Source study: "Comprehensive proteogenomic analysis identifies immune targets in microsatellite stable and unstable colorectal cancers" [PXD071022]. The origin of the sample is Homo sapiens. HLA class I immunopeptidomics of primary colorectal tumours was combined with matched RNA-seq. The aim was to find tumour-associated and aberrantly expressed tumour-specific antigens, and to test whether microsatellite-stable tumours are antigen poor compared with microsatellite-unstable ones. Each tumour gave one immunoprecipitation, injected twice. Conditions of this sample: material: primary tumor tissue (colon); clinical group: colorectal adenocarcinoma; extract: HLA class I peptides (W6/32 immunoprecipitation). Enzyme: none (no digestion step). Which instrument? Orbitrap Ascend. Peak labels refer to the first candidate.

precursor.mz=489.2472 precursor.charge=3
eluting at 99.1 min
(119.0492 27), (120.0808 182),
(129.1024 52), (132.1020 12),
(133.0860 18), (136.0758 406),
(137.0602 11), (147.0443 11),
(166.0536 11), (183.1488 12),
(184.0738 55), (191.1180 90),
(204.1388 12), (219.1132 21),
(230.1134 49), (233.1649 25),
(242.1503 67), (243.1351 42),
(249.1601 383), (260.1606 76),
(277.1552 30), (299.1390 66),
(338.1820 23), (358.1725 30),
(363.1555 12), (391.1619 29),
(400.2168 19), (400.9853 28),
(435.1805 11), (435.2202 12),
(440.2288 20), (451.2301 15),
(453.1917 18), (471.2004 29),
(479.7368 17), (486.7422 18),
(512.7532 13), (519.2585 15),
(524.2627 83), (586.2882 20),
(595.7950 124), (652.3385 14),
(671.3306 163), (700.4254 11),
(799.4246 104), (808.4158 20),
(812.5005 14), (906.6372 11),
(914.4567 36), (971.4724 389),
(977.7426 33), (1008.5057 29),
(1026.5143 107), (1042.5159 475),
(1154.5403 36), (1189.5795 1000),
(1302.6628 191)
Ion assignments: 338.1820: y2 +RY | 524.2627: y3 +W | 671.3306: y4 +F | 799.4246: y5 +K | 400.2168: y5^2 | 914.4567: y6 +D | 971.4724: y7 +G | 1042.5159: y8 +A | 1189.5795: y9 +F | 1302.6628: y10 +I | 277.1552: b2 +YI | 512.7532: y8-H2O^2 | 586.2882: y9-H2O^2 | 249.1601: a2 | 191.1180: internal FA-CO | 219.1132: internal FA | 391.1619: internal FAGD | 120.0808: imm F | 136.0758: imm Y
Candidate: YIFAGDKFWRY, probability 0.99
Intensity explained: 76%
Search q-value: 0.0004
Taxon: Homo sapiens